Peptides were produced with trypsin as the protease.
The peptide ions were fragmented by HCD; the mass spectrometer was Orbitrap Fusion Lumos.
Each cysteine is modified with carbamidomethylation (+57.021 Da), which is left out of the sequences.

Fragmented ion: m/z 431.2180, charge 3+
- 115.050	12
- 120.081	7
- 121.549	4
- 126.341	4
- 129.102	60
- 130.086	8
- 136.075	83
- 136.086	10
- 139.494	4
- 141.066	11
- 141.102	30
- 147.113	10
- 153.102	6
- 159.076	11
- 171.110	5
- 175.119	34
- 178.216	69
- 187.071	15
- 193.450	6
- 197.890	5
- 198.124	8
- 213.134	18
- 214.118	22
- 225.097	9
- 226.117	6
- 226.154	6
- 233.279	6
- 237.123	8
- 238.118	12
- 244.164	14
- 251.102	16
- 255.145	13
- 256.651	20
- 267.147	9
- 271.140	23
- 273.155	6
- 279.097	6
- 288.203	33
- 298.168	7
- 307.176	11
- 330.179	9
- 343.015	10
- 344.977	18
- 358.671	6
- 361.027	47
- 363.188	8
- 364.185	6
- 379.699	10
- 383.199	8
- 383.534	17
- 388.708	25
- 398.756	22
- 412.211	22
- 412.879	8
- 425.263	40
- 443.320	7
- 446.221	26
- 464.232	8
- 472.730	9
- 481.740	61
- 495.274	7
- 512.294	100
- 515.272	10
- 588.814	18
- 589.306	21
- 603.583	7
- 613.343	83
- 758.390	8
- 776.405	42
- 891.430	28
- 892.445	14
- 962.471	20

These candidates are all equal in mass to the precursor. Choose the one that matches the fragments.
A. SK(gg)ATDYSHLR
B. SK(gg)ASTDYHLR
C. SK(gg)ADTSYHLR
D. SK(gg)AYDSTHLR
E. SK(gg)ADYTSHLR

The peptide is SK(gg)ADYTSHLR (E). The counts of b and y ions that match are 11 for A, 9 for B, 11 for C, 11 for D and 15 for E.

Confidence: 0.99
Ion assignments:
y1 +R 175.119
y2 +L 288.203
y3 +H 425.263
y3 2+ 213.134
y4 +S 512.294
y4 2+ 256.651
y5 +T 613.343
y5 2+ 307.176
y6 +Y 776.405
y6 2+ 388.708
y7 +D 891.430
y7 2+ 446.221
y8 +A 962.471
y8 2+ 481.740
b2 +SK(gg) 330.179
y4-NH3 495.274
y5-H2O 2+ 298.168
y6-H2O 758.390
y6-H2O 2+ 379.699
y8-H2O 2+ 472.730
internal-AD-CO 159.076
internal-AD 187.071
internal-SH 225.097
internal-DY-CO 251.102
internal-DY 279.097
Y immonium 136.075